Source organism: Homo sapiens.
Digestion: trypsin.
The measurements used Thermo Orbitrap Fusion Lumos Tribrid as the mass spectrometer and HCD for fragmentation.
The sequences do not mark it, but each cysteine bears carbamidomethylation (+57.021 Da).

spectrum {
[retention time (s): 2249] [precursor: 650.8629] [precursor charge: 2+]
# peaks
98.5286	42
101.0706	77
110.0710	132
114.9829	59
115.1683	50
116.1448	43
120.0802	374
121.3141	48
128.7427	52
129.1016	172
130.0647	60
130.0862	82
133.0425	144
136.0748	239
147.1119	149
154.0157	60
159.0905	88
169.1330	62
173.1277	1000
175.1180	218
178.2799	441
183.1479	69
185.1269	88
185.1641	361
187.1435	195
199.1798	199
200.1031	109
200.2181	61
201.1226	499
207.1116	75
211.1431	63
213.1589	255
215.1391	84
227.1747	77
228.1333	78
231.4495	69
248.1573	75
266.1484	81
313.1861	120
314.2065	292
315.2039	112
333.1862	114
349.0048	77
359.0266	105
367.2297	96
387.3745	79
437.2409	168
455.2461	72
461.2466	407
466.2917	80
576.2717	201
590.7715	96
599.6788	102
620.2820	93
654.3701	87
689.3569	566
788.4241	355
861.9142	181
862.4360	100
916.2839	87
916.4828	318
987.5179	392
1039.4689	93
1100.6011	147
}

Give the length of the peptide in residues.
12 residues.

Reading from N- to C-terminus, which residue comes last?
That is arginine (R).

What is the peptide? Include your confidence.
1) SILAQVLDQSAR - 99%

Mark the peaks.
173.1277 [a2] | 689.3569 [y6] | 201.1226 [b2] | 461.2466 [y4] | 987.5179 [y9] | 185.1641 [internal VL-CO] | 788.4241 [y7] | 916.4828 [y8] | 314.2065 [b3] | 213.1589 [internal VL] | 175.1180 [y1] | 576.2717 [y5] | 199.1798 [internal IL-CO] | 1100.6011 [y10] | 313.1861 [internal LAQ] | 333.1862 [y3] | 200.1031 [internal AQ] | 367.2297 [b4-H2O] | 185.1269 [internal LA] | 228.1333 [internal QV] | 227.1747 [internal IL] | 101.0706 [imm Q]

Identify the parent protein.
Programmed cell death protein 5 (PDCD5, O14737), residues 42 to 53.

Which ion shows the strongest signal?
m/z 173.1277 is due to a2, that is, the first 2 residues (SI), charge 1+, minus CO.

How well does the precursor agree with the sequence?
From the calculated m/z, 650.8646, an error of -2.6 ppm follows.